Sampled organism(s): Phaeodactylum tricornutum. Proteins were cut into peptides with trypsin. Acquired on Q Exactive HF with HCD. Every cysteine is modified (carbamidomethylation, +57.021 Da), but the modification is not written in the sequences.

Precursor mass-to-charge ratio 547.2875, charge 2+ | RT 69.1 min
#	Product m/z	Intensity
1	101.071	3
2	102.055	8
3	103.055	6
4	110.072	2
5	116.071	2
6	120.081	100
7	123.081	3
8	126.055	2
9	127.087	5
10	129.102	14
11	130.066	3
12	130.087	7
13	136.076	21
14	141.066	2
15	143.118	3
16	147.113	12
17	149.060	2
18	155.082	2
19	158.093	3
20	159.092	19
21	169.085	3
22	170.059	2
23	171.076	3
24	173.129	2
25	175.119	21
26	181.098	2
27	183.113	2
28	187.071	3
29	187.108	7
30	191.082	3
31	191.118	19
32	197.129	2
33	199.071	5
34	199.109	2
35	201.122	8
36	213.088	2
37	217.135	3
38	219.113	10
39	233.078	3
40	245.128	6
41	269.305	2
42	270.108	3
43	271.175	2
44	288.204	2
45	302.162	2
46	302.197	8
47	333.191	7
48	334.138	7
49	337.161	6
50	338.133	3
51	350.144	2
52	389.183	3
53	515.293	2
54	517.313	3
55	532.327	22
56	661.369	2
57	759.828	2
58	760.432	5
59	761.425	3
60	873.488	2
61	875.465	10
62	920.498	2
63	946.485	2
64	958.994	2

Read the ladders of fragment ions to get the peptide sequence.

Converting the precursor at m/z 547.2875 (2+) to neutral mass gives 1092.560 Da.

The y ions, taken from the C-terminus, build up from water plus a proton (19.018):
y1 175.119: +156.101 = R
y2 288.204: +113.085 = L/I
y4 532.327: +244.123 = perhaps F + P, or L/I + M (order unknown)
y5 661.369: +129.042 = E
y6 760.432: +99.063 = V
y7 875.465: +115.033 = D
y8 946.485: +71.020 = A
From the last y ion to the intact peptide (MH+): 147.08 = F

b series | from N-terminus | start H+ (1.007):
b2 219.113: +218.106 = perhaps A + F (order unknown)
b3 334.138: +115.025 = D

Reading, N- to C-terminus: FADVE[gap 244.123]LR (unresolved stretches are given as masses). L is written for L/I.

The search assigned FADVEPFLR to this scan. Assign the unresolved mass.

244.123: PF, 244.121 by calculation
The whole peptide comes to 1092.560 Da, against 1092.560 measured.

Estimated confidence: almost certain
Peak annotations:
120.081	imm(F)
532.327	y4
175.119	y1
191.118	a2
875.465	y7
219.113	b2
102.055	imm(E)
334.138	b3
245.128	internal PF
760.432	y6
187.071	internal AD
217.135	internal PF-28
158.093	y1-17
661.369	y5
515.293	y4-17
288.204	y2
271.175	y2-17
946.485	y8